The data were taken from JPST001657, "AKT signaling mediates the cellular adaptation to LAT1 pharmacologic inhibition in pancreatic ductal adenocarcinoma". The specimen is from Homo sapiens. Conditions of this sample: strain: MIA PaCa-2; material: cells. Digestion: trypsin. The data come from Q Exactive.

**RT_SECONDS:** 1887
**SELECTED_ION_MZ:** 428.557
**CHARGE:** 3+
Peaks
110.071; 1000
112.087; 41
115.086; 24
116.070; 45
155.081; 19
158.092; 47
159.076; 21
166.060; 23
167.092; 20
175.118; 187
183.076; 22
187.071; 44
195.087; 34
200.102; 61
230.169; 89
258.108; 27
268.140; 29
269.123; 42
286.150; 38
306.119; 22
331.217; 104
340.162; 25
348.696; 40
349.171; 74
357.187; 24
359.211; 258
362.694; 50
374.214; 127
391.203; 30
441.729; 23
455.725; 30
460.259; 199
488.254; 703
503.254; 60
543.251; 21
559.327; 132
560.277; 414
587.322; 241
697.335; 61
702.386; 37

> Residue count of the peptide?
Its length is 9 residues.

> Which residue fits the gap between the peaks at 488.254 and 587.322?
The spacing of 99.068 matches valine (V), whose residue mass is 99.068.

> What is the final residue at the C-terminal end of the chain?
R (arginine).

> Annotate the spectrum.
{"H immonium": 110.071, "b2": 488.254, "y5": 560.277, "b1": 359.211, "b3": 587.322, "a2": 460.259, "y1": 175.118, "a3": 559.327, "y3": 374.214, "a1": 331.217, "intact tag": 230.169, "y6++": 349.171, "AQ internal": 200.102, "y6": 697.335, "y4": 503.254, "b4++": 362.694, "y1-NH3": 158.092, "GE internal": 187.071, "R-NH3 immonium": 112.087, "y2-NH3": 286.150, "HG internal": 195.087, "b6++": 455.725, "b5++": 391.203, "GEA internal": 258.108, "y3-NH3": 357.187, "GE-CO internal": 159.076, "y5-NH3": 543.251, "HG-CO internal": 167.092}

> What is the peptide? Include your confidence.
[TMT6plex]-EEVHGEAQR
Estimated probability: 0.99
Close rivals: none

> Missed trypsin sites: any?
None were missed.

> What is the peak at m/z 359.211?
The peak at m/z 359.211 is assigned to b1, which represents the first residue (E), charge 1+.

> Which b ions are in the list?
b1, b2, b3, b4, b5 and b6.

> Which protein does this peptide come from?
Proteasome adapter and scaffold protein ECM29 (ECPAS, Q5VYK3), residues 528 to 536.